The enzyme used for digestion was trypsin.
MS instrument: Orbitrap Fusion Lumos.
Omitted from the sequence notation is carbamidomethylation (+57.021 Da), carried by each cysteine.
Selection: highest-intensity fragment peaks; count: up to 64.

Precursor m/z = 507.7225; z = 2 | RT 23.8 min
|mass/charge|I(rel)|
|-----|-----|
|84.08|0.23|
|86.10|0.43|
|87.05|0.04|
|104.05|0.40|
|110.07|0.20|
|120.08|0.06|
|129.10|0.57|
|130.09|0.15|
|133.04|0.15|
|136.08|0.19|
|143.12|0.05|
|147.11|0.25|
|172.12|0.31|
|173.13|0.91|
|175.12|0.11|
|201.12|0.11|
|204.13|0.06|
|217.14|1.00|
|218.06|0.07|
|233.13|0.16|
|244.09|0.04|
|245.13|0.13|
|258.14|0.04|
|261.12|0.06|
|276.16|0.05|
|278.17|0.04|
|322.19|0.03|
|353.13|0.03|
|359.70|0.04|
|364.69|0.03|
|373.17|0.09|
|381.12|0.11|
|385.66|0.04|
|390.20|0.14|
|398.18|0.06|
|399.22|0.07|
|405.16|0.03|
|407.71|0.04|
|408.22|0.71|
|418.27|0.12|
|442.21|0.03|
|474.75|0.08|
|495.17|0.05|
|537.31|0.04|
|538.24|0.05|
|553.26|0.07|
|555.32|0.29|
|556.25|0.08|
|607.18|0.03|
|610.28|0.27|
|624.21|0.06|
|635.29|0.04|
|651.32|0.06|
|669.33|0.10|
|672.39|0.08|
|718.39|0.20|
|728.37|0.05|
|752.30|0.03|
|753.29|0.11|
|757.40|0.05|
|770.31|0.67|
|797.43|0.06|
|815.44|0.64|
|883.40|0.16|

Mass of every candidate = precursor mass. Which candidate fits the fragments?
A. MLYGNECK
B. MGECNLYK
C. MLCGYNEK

It is C, MLCGYNEK.

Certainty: secure, 99%
What each peak is:
84.08,Imm-K-NH3
86.10,Imm-L/I
87.05,Imm-N
104.05,Imm-M
129.10,y(1)-H2O
130.09,y(1)-NH3
133.04,Imm-C(cam)
136.08,Imm-Y
147.11,y(1)
217.14,a(2)
218.06,internal CG
244.09,internal NE
245.13,b(2)
258.14,y(2)-H2O
276.16,y(2)
373.17,y(3)-NH3
381.12,internal CGY
385.66,y(6)++
390.20,y(3)
405.16,b(3)
442.21,y(7)++
495.17,internal CGYN
553.26,y(4)
610.28,y(5)
752.30,y(6)-H2O
753.29,y(6)-NH3
770.31,y(6)
883.40,y(7)